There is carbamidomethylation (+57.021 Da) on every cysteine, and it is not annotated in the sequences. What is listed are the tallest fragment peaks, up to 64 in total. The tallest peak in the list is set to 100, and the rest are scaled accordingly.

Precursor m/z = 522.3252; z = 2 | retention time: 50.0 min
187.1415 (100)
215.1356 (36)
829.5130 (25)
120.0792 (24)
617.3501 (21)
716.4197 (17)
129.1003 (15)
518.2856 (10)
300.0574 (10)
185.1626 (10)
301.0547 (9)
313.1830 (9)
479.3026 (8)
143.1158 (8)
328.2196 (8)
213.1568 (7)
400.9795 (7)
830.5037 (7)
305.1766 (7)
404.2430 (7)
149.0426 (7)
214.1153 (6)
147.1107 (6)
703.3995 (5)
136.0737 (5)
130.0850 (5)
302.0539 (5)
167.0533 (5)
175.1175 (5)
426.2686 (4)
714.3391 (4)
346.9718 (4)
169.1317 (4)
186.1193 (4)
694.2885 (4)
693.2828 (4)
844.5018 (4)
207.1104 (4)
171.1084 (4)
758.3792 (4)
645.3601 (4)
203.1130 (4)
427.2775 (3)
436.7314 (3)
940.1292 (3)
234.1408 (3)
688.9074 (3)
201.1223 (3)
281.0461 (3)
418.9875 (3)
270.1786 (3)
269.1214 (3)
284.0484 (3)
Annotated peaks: 129.10 (y1-H2O+), 130.09 (y1-NH3+), 143.12 (VA-CO internal), 147.11 (y1+), 171.11 (VA internal), 185.16 (LV-CO internal), 186.12 (VN-CO internal), 187.14 (a2+), 213.16 (LV internal), 214.12 (VN internal), 215.14 (b2+), 234.14 (y2+), 305.18 (y3+), 313.18 (VVN internal), 328.22 (b3+), 404.24 (y4+), 518.29 (y5+), 617.35 (y6+), 716.42 (y7+)
Putative IDs:
- TLLVVNVASK | secure
PTMs: none
Formula: C47H86N12O14
Mass error: -2.7 ppm
Backbone bonds with an ion: 8 of 9
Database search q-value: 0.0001
Protein: Probable glutathione peroxidase 2 (GPX2, O04922)
Protein's organism: Arabidopsis thaliana
Residues whose order the peaks leave open: T1-L2

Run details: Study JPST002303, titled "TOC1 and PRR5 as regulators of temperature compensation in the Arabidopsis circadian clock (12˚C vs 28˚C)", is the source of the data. organism=Arabidopsis thaliana. Digestion protease: trypsin. Instrument = Orbitrap Exploris 480; fragmentation = HCD.